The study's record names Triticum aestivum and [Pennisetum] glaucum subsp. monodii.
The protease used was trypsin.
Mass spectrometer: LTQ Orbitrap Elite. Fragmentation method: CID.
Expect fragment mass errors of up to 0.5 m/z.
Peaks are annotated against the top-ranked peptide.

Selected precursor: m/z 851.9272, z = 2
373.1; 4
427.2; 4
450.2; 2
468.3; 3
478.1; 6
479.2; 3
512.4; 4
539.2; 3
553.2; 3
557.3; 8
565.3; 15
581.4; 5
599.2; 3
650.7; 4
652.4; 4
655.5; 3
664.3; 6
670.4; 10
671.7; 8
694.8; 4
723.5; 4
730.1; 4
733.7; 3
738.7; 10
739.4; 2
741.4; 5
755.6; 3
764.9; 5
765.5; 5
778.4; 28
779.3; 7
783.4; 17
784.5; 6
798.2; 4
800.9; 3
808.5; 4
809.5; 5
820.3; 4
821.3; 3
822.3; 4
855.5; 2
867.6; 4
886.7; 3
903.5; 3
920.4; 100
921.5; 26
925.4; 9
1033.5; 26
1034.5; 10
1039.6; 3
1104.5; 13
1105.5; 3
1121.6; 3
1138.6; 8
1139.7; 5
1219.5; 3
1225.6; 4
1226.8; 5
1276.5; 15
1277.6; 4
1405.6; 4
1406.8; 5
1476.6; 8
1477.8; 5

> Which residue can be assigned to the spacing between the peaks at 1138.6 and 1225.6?
The match is serine (S): gap 87.0, residue mass 87.0.

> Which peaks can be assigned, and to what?
478.1 y4; 565.3 y5 +S; 664.3 y6 +V; 778.4 y7 +N; 920.4 y9 +AA; 1033.5 y10 +I; 1104.5 y11 +A; 1219.5 y12 +D; 1276.5 y13 +G; 1405.6 y14 +E; 1476.6 y15 +A; 738.7 y15^2+; 427.2 b4; 599.2 b6 +GD; 670.4 b7 +A; 783.4 b8 +I; 925.4 b10 +AA; 1039.6 b11 +N; 1138.6 b12 +V; 1225.6 b13 +S; 373.1 y3-H2O; 903.5 y9-NH3; 581.4 b6-H2O; 652.4 b7-H2O; 765.5 b8-H2O; 1121.6 b12-NH3; 779.3 y7 13C; 784.5 b8 13C; 921.5 y9 13C; 1034.5 y10 13C; 1105.5 y11 13C; 1139.7 b12 13C; 1277.6 y13 13C; 1477.8 y15 13C

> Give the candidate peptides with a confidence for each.
  LIAEGDAIAANVSSEDK, firm, 99%

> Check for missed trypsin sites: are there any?
Zero.

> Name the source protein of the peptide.
Uncharacterized protein (CFC21_048479, A0A9R1FZP1, Triticum aestivum), residues 339 to 355; the same sequence is also encoded elsewhere (other genes: 1).